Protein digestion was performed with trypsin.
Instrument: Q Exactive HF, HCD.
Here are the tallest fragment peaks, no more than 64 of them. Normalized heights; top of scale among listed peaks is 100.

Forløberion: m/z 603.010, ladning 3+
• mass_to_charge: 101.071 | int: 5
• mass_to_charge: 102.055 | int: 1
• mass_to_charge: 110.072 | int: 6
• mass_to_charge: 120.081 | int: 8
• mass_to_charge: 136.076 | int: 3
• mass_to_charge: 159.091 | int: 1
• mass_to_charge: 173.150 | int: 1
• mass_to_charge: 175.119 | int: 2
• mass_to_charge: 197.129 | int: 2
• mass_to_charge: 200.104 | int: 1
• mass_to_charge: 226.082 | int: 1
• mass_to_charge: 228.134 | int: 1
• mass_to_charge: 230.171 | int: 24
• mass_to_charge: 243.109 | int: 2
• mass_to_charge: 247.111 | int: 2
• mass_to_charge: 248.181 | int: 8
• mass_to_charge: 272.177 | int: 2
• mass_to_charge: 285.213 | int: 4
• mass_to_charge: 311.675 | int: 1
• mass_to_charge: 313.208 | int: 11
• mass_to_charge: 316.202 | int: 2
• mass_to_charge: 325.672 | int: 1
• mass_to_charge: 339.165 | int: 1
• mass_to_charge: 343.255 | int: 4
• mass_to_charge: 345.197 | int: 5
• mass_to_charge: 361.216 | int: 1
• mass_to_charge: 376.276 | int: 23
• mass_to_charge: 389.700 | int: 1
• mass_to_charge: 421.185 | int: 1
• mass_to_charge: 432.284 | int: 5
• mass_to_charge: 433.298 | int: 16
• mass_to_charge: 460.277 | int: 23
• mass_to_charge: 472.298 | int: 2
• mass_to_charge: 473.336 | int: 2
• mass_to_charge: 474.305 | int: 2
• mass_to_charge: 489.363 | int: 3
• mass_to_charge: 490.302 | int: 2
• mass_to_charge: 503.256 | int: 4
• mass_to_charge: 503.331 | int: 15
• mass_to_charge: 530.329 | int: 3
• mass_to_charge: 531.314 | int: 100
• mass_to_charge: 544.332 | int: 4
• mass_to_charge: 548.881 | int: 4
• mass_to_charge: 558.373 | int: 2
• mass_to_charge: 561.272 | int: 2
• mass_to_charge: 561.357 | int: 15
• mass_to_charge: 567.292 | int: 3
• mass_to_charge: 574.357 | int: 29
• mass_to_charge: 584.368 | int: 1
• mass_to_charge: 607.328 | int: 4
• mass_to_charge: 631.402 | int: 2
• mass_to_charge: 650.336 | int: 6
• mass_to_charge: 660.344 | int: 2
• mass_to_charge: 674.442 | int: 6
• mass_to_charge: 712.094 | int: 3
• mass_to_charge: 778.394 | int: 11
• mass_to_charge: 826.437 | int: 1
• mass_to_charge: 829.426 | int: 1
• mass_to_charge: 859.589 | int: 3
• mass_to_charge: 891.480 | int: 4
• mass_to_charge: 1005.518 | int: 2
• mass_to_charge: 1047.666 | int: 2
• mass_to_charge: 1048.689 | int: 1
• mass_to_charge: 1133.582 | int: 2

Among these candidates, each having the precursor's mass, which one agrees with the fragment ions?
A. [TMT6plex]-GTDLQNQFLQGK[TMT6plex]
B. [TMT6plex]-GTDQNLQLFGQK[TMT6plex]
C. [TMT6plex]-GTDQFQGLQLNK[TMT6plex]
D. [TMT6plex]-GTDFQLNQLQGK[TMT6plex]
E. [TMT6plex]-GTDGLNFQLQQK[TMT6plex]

D, peptide [TMT6plex]-GTDFQLNQLQGK[TMT6plex].

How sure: 0.99
Interpreted peaks:
101.071: immonium Q
120.081: immonium F
230.171: intact tag
376.276: y1
433.298: y2
544.332: y3-NH3
561.357: y3
650.336: b4
674.442: y4
778.394: b5
891.480: b6
1005.518: b7
1133.582: b8